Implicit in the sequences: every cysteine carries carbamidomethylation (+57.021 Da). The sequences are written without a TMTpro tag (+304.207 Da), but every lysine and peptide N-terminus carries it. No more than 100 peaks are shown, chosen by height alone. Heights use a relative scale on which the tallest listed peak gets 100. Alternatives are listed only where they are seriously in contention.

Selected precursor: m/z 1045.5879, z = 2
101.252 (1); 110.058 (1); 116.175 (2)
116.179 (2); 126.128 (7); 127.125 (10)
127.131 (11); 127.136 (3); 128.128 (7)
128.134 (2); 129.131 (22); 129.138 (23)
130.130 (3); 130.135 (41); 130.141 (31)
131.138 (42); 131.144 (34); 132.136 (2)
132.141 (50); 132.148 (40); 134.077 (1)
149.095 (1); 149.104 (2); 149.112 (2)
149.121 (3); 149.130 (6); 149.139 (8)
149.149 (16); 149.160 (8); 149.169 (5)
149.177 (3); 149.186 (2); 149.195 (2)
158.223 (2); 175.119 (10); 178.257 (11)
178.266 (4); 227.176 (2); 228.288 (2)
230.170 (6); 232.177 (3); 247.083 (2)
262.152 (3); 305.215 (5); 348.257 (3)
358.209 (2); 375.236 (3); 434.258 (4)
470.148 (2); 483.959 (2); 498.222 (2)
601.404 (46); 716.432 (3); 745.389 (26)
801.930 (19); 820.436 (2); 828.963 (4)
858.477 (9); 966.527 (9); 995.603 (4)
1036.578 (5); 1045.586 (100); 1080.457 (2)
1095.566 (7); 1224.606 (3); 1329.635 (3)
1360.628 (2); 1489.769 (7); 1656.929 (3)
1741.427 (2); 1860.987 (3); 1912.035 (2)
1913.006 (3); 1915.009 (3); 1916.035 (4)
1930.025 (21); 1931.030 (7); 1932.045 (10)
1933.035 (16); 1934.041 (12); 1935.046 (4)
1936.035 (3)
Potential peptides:
- EKEESYDLILSR: 0.99
Modifications: only the fixed ones
Elemental formula: C80[13C]14H154N18[15N]4O30
Calculated monoisotopic mass: 2089.1552 Da
Source protein: Glutathione S-transferase A4 (Gsta4, P24472)
Location: 116-127
Taxon: Mus musculus
Precursor neutral mass: 2089.161 Da
Stretches of unproven order: S5-Y6
What each peak is:
mz,ion
126.128,reporter
127.125,reporter
127.131,reporter
127.136,reporter
128.128,reporter
128.134,reporter
129.131,reporter
129.138,reporter
130.130,reporter
130.135,reporter
130.141,reporter
131.138,reporter
131.144,reporter
132.136,reporter
132.141,reporter
132.148,reporter
175.119,y(1)
227.176,LI internal
262.152,y(2)
305.215,whole tag
358.209,y(3)-17
375.236,y(3)
434.258,b(1)
601.404,y(5)
716.432,y(6)
745.389,b(7)(2+)
801.930,b(8)(2+)
828.963,y(11)(2+)
858.477,b(9)(2+)
966.527,y(8)
995.603,b(3)
1036.578,parent-18(2+)
1045.586,parent(2+)
1095.566,y(9)
1224.606,y(10)
1489.769,b(7)
1656.929,y(11)

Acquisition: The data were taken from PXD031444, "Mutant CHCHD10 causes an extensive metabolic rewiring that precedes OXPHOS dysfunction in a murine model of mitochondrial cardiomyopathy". The analysed material came from Mus musculus. Conditions of this sample: material: heart. The digestion used trypsin. Tandem mass spectra were obtained on Orbitrap Fusion Lumos by means of HCD fragmentation.